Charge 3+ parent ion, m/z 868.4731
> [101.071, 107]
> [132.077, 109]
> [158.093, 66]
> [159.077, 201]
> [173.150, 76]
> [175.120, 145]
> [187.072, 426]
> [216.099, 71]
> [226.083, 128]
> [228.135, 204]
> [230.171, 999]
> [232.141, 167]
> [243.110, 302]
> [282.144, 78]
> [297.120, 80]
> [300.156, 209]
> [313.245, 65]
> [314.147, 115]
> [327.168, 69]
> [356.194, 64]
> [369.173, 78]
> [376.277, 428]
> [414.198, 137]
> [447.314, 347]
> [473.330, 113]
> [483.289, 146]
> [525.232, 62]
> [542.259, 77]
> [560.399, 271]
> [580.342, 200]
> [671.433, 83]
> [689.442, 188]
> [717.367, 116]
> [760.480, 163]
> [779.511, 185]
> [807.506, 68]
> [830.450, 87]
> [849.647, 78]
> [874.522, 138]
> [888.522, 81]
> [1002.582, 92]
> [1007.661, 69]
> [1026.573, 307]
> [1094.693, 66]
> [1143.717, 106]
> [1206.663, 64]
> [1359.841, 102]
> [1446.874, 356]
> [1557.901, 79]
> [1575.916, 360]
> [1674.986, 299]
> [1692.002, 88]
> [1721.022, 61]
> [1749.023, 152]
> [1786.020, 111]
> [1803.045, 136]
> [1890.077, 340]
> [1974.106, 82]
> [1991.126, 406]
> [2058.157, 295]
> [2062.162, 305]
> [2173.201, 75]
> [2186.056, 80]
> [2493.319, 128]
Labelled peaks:
| m/z | ion |
|---|---|
| 376.277 | y1 |
| 447.314 | y2 |
| 560.399 | y3 |
| 689.442 | y4 |
| 760.480 | y5 |
| 874.522 | y6 |
| 1002.582 | y7 |
| 1359.841 | y8 |
| 1446.874 | y9 |
| 1575.916 | y10 |
| 1674.986 | y11 |
| 1803.045 | y12 |
| 1890.077 | y13 |
| 1991.126 | y14 |
| 2062.162 | y15 |
| 187.072 | b2 |
| 300.156 | b3 |
| 414.198 | b4 |
| 542.259 | b5 |
| 671.433 | y4-H2O |
| 1557.901 | y10-H2O |
| 1786.020 | y12-NH3 |
| 1974.106 | y14-NH3 |
| 2173.201 | y16-NH3 |
| 282.144 | b3-H2O |
| 525.232 | b5-NH3 |
| 159.077 | a2 |
| 216.099 | int. SQ |
| 228.135 | int. LN |
| 243.110 | int. NQ |
| 314.147 | int. NQA |
| 356.194 | int. LNQ |
| 101.071 | imm Q |
| 230.171 | tag ion |
Candidates, best first:
- DALNQATSQVESK(tmt)QNAELAK(tmt) (confidence 0.99)
Theoretical neutral mass: 2602.3968 Da | Share of listed intensity explained: 68% | Backbone bonds with an ion: 18 of 19 | Protein: Ribosome-binding protein 1 (RRBP1, Q9P2E9) | Position in protein: 807-826 | Precursor neutral mass: 2602.397 Da | Order not fixed by the main ion series: D1-A2

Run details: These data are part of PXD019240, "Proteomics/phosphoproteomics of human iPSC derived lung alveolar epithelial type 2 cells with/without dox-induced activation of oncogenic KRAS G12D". Organism(s): Homo sapiens. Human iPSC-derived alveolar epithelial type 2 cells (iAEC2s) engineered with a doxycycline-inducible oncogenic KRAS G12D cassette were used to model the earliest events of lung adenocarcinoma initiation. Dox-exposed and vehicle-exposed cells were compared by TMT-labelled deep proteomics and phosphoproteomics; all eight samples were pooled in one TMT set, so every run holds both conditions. Recorded for this sample: strain: iPSC line with NKX2-1 GFP and SFTPC tdTomato reporters; material: iPSC-derived alveolar epithelial type 2 cells; genotype: doxycycline-inducible KRAS G12D in AAVS1; extract: whole proteome; tmt mix: doxycycline vs vehicle. Digest: trypsin. Spectrometer: Q Exactive HF-X. Processing: isotope clusters collapsed and converted to charge 1; other peaks left as measured.